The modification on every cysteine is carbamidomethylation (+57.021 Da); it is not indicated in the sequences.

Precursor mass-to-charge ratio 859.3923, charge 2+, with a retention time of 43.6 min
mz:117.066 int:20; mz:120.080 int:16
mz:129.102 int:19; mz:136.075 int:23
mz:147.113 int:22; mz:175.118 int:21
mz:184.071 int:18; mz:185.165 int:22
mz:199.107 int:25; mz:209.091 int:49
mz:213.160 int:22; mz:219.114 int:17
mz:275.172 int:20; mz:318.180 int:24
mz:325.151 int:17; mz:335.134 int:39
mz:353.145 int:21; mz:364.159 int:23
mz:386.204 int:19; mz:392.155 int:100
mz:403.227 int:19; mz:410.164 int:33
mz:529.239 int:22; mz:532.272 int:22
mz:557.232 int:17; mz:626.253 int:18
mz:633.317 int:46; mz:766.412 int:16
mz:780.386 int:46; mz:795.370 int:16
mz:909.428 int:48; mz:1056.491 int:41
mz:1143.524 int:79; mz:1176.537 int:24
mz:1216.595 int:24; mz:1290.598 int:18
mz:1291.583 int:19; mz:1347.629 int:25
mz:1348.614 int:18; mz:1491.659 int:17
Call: EPGSGFSFEFTEQQK
How sure: 99%
PTMs: none | Calculated monoisotopic mass: 1716.7631 Da | Precursor mass error: +4.0 ppm | Protein match: Medium-chain specific acyl-CoA dehydrogenase, mitochondrial (ACADM, Q3SZB4) | Protein positions: 32-46 | Organism: Bos taurus | Observed mass: 1716.770 Da | Order not fixed by the main ion series: E1-P2, G3-S4
Peak identities: y1 (147.113); y2 (275.172); y3 (403.227); y4 (532.272); y5 (633.317); y6 (780.386); y7 (909.428); y8 (1056.491); y9 (1143.524); y10 (1290.598); y11 (1347.629); y13 (1491.659); y1-H2O (129.102); y3-NH3 (386.204); b2-H2O (209.091); b4-H2O (353.145); b5-H2O (410.164); b6-H2O (557.232); a2 (199.107); immonium F (120.080)

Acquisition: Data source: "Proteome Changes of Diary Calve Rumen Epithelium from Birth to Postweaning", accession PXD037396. The sample is from Bos taurus. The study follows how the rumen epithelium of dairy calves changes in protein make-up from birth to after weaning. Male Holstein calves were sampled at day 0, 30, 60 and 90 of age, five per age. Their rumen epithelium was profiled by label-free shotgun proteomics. Sample conditions: strain: Holstein; material: rumen epithelium. Protein cleavage by trypsin. The fragmentation method was HCD, and the measurements were made on Q Exactive HF.